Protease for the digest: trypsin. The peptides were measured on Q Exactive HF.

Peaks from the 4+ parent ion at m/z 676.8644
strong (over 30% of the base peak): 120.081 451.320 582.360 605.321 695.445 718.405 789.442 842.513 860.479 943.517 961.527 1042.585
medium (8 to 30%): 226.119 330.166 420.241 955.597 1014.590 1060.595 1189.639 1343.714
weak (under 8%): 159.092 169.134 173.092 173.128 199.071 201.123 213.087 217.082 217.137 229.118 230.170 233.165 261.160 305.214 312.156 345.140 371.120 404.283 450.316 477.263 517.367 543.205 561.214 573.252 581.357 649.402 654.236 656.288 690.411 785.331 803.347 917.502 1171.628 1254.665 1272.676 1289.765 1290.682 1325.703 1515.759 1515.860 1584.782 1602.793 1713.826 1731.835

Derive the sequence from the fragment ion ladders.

For precursor m/z 676.8644 and charge 4+: neutral mass 2703.428 Da.

In the y series, reading runs from the C-terminus and begins at water plus a proton (19.018):
y1 451.320: +432.302 = K(+304.21)
y2 582.360: +131.040 = M
y3 695.445: +113.085 = L/I
y4 842.513: +147.068 = F
y5 955.597: +113.084 = L/I
y 1343.714: +388.117 = residues not identified by this step
End of the y ladder to MH+: 1360.72 = residues not identified by this step

b series, N-terminal end first, starting from the mass of a proton (1.007):
b1 420.241: +419.234 = maybe D, after taking off the terminal +304.21
b2 477.263: +57.022 = G
b3 605.321: +128.058 = Q
b4 718.405: +113.084 = L/I
b5 789.442: +71.037 = A
b6 860.479: +71.037 = A
b7 961.527: +101.048 = T
b8 1060.595: +99.068 = V
b9 1189.639: +129.044 = E
b10 1290.682: +101.043 = T

Between the cleavages of b 1290.682 and y 1343.714, by the precursor mass: 71.05 = A

Partial sequence: [gap 419.234]GQLAATVETA[gap 388.117]LFLMK[TMTpro]. I and L are not distinguished.

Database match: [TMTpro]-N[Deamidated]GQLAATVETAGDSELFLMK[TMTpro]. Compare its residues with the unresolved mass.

419.234: [TMTpro]-N[Deamidated], 419.234 by calculation
388.117: GDSE, 388.123 by calculation
Peptide mass: 2703.429 Da (calculated).

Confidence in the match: 0.99
Identified fragments: y1 +K[TMTpro] 451.320 | y2 +M 582.360 | y3 +L 695.445 | y4 +F 842.513 | y5 +L 955.597 | y9 1343.714 | b1 +[TMTpro]-N[Deamidated] 420.241 | b2 +G 477.263 | b3 +Q 605.321 | b4 +L 718.405 | b5 +A 789.442 | b6 +A 860.479 | b7 +T 961.527 | b8 +V 1060.595 | b9 +E 1189.639 | b10 +T 1290.682 | y9-H2O 1325.703 | b7-H2O 943.517 | b8-H2O 1042.585 | b9-H2O 1171.628 | b10-H2O 1272.676 | b13-H2O 1515.759 | b14-H2O 1602.793 | b15-H2O 1731.835 | a4 690.411 | internal-AT 173.092 | internal-TV-CO 173.128 | internal-SE-H2O 199.071 | internal-TV 201.123 | internal-SE 217.082 | internal-VE 229.118 | internal-LF-CO 233.165 | internal-LF 261.160 | internal-TVE-H2O 312.156 | internal-TVE 330.166 | internal-TAGD 345.140 | immonium F 120.081 | intact tag 305.214